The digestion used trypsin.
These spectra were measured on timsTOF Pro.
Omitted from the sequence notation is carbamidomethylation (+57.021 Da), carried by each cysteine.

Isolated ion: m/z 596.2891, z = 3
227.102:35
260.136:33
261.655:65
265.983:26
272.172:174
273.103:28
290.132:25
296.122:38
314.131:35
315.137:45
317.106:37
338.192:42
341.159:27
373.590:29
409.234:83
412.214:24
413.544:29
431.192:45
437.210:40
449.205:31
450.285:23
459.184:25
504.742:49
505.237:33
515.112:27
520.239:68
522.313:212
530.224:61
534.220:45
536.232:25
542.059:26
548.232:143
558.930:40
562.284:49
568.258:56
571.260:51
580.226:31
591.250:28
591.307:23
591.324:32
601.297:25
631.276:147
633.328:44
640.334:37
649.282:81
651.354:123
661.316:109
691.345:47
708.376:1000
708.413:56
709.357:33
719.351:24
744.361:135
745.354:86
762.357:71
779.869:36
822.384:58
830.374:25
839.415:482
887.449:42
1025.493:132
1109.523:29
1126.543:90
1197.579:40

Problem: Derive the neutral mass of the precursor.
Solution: It comes to 1785.845 Da, via (m/z − 1.00728) × 3.

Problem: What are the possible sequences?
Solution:
1. LPESYATWMGEIHPR | almost certain

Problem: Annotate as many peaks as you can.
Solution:
227.10  internal-PE
272.17  y2
296.12  internal-PES-H2O
314.13  internal-PES
409.23  y3
431.19  internal-MGEI
437.21  internal-GEIH
504.74  y8-NH3++
522.31  y4
548.23  internal-PESYA
649.28  internal-PESYAT
651.35  y5
661.32  b6
691.35  y6-NH3
708.38  y6
744.36  b7-H2O
762.36  b7
822.38  y7-NH3
839.42  y7
1025.49  y8
1109.52  y9-NH3
1126.54  y9
1197.58  y10

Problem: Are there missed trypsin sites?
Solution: There are none.

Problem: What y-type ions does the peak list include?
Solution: y2, y3, y4, y5, y6, y7, y8, y9 and y10.

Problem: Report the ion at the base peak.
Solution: The signal at m/z 708.376 corresponds to y6, namely the last 6 residues (GEIHPR), charge 1+.

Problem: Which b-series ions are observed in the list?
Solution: b6 and b7.